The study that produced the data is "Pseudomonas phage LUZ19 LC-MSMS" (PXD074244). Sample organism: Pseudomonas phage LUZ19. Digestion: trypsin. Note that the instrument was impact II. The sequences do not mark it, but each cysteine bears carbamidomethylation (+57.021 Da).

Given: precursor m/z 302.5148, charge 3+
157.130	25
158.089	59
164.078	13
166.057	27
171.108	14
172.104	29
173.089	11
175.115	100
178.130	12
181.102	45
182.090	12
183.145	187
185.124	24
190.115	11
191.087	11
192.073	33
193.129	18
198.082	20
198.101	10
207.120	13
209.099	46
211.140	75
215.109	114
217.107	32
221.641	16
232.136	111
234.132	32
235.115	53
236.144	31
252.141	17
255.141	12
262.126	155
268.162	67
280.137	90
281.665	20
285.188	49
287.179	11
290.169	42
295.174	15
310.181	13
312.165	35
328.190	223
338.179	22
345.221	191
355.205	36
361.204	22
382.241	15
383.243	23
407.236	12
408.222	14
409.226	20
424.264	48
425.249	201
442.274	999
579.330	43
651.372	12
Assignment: AIAAHPLGR, very strong
Modifications: none
Organism: Pseudomonas phage
Neutral mass: 904.523 Da
Residues the ladder does not order: A1-I2
Annotation:
m/z 157.130: a2
m/z 158.089: y1-NH3
m/z 175.115: y1
m/z 185.124: b2
m/z 207.120: int. HP-CO
m/z 211.140: int. PL
m/z 215.109: y2-NH3
m/z 221.641: y4++
m/z 232.136: y2
m/z 235.115: int. HP
m/z 268.162: int. PLG
m/z 280.137: int. AAH
m/z 290.169: y5++
m/z 328.190: y3-NH3
m/z 345.221: y3
m/z 361.204: y7++
m/z 424.264: y4-H2O
m/z 425.249: y4-NH3
m/z 442.274: y4
m/z 579.330: y5